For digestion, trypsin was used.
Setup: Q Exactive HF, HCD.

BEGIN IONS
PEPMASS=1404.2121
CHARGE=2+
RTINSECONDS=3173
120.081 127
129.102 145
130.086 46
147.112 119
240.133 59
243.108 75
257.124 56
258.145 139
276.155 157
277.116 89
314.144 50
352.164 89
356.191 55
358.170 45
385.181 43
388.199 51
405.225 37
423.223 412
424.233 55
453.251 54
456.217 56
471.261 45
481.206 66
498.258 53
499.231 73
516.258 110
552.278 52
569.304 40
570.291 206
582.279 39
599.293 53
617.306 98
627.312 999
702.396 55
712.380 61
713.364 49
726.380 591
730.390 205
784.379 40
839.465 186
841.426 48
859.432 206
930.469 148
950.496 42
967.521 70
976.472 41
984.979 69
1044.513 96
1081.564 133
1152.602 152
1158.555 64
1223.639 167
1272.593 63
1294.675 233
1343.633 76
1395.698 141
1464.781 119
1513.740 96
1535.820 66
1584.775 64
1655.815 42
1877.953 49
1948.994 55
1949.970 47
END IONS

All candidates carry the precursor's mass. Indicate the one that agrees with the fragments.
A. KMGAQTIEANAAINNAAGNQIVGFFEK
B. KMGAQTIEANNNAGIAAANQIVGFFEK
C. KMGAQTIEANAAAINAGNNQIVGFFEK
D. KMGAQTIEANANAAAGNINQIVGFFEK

B

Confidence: confident
Fragment annotation: 120.08 Imm-F; 129.10 y1-H2O+; 130.09 y1-NH3+; 147.11 y1+; 243.11 internal NQ; 257.12 internal GAQ; 258.15 y2-H2O+; 276.16 y2+; 277.12 internal FE; 314.14 internal ANQ; 352.16 internal GFF; 356.19 internal NQI; 358.17 internal GAQT; 385.18 internal AANQ; 388.20 b4+; 423.22 y3+; 481.21 internal GFFE; 499.23 b5-NH3+; 516.26 b5+; 552.28 y4-H2O+; 570.29 y4+; 599.29 b6-H2O+; 617.31 b6+; 627.31 y5+; 702.40 a7+; 712.38 b7-H2O+; 713.36 b7-NH3+; 726.38 y6+; 730.39 b7+; 784.38 b16-NH3++; 839.47 y7+; 841.43 b8-H2O+; 859.43 b8+; 930.47 b9+; 950.50 y8-NH3+; 967.52 y8+; 976.47 b20-NH3++; 984.98 b20++; 1044.51 b10+; 1081.56 y9+; 1152.60 y10+; 1158.56 b11+; 1223.64 y11+; 1272.59 b12+; 1294.68 y12+; 1343.63 b13+; 1395.70 precursor-NH3++; 1464.78 y14+; 1513.74 b15+; 1535.82 y15+; 1584.78 b16+; 1655.82 b17+; 1877.95 y18+; 1948.99 y19+